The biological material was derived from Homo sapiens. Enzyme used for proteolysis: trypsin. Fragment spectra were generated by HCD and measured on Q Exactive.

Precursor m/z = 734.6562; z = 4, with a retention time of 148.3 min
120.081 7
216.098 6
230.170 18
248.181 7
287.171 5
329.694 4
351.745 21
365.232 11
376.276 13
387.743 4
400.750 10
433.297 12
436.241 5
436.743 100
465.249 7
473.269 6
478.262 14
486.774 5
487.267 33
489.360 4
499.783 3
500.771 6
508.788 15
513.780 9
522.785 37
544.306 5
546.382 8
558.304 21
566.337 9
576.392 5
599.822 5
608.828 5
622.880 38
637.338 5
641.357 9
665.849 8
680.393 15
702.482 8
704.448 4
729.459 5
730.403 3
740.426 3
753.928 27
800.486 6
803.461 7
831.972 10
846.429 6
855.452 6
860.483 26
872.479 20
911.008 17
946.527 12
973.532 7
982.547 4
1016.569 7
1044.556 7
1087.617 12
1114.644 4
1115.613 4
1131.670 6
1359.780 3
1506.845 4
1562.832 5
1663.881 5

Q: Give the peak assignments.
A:
m/z 120.081: imm. F
m/z 216.098: internal GTG
m/z 230.170: whole tag
m/z 329.694: b5++
m/z 351.745: y4++
m/z 376.276: y1
m/z 433.297: y2
m/z 436.743: b7++
m/z 478.262: b8-H2O++
m/z 487.267: b8++
m/z 513.780: b9-H2O++
m/z 522.785: b9++
m/z 546.382: y3
m/z 558.304: b10++
m/z 566.337: y8++
m/z 599.822: b11-H2O++
m/z 608.828: b11++
m/z 622.880: y9++
m/z 637.338: b12++
m/z 641.357: b5-NH3
m/z 665.849: b13++
m/z 680.393: y10++
m/z 702.482: y4
m/z 730.403: p-NH3++++
m/z 740.426: b6-NH3
m/z 753.928: y11++
m/z 800.486: y5-NH3
m/z 803.461: y12++
m/z 831.972: y13++
m/z 846.429: b16++
m/z 855.452: b7-NH3
m/z 860.483: y14++
m/z 872.479: b7
m/z 911.008: y15++
m/z 946.527: y16++
m/z 973.532: b8
m/z 1016.569: a9
m/z 1044.556: b9
m/z 1114.644: y8-NH3
m/z 1131.670: y8
m/z 1359.780: y10
m/z 1506.845: y11

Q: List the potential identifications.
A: (+229.16)-RGTGGVDTAATGGVFDISNLDRLGK(+229.16) - high

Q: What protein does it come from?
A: Creatine kinase U-type, mitochondrial (CKMT1A, P12532), residues 353 to 377.

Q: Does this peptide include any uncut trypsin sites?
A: Missed after R1 and R22; count 2.

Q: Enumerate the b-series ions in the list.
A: b5, b7, b8, b9, b10, b11, b12, b13 and b16.